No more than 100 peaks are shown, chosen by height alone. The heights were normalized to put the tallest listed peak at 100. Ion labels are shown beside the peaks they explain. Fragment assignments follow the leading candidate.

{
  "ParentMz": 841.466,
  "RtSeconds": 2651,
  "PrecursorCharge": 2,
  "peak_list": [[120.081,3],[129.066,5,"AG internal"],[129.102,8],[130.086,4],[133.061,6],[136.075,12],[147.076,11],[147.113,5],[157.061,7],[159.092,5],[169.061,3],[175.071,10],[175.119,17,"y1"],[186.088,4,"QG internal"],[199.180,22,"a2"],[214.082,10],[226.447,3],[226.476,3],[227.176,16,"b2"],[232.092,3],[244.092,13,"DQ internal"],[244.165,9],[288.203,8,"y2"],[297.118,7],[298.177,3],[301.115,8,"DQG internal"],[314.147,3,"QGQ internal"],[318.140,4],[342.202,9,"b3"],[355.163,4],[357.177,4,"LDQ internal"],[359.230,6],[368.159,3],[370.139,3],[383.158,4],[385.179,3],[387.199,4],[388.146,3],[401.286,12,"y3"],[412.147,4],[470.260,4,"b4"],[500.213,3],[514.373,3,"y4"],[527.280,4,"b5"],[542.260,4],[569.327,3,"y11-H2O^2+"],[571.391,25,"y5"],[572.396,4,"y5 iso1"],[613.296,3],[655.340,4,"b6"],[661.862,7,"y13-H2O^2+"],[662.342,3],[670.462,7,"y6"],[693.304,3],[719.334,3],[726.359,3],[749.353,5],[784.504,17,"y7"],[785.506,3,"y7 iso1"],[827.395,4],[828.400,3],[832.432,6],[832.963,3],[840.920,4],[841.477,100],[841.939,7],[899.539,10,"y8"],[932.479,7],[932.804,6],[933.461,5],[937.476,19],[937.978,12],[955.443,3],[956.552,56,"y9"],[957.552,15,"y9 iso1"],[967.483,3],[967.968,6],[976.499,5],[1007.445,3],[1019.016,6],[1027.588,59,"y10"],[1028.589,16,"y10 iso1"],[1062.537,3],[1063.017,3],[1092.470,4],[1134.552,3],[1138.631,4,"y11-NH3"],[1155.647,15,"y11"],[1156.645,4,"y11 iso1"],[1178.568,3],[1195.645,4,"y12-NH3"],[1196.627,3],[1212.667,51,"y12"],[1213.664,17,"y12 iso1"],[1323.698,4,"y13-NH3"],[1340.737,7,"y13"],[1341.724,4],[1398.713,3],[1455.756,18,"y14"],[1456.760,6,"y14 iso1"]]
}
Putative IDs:
#1 LLDQGQAGDNVGLLLR (99%)
Mods: none
Formula: C72H124N22O24
Calculated monoisotopic mass: 1680.9159 Da
Explained intensity: 55%
Bonds covered: 14 of 15
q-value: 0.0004
Neutral mass: 1680.917 Da

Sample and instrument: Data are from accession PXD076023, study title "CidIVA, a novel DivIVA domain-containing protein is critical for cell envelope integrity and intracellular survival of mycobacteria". Sample conditions: organism: Mycobacterium smegmatis; material: cell lysate immunoprecipitate; treatment: anti-FLAG pull-down; time: 12 h growth. The proteins were cleaved with trypsin. These are HCD spectra acquired on orbitrap.